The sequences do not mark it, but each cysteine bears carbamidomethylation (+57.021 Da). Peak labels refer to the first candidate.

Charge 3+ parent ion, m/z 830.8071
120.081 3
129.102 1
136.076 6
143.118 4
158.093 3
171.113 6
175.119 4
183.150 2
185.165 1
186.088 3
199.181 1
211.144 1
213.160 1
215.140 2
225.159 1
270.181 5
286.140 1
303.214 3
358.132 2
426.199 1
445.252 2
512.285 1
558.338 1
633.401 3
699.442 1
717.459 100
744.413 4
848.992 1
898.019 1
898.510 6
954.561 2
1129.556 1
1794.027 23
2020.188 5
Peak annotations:
  120.081 imm F
  158.093 a2
  175.119 y1
  186.088 b2
  286.140 internal-DGI
  303.214 y2
  358.132 b4
  848.992 y14++
  954.561 y8-NH3
  1794.027 y15
  2020.188 y17
Proposed sequence: NADGILIPPPLRFDILAEIEKR
How sure: 0.90
Calculated mass: 2489.4006 Da
Explained intensity: 24%
Backbone bonds with an ion: 7 of 21
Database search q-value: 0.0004
Protein match: Class II fructose-1,6-bisphosphate aldolase (fba, A0A0B7GVL6)
Position in protein: 204-225
Precursor neutral mass: 2489.399 Da

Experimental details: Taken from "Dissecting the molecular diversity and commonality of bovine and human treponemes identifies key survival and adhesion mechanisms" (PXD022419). The peptides result from digestion with trypsin. Mass spectrometer: Q Exactive.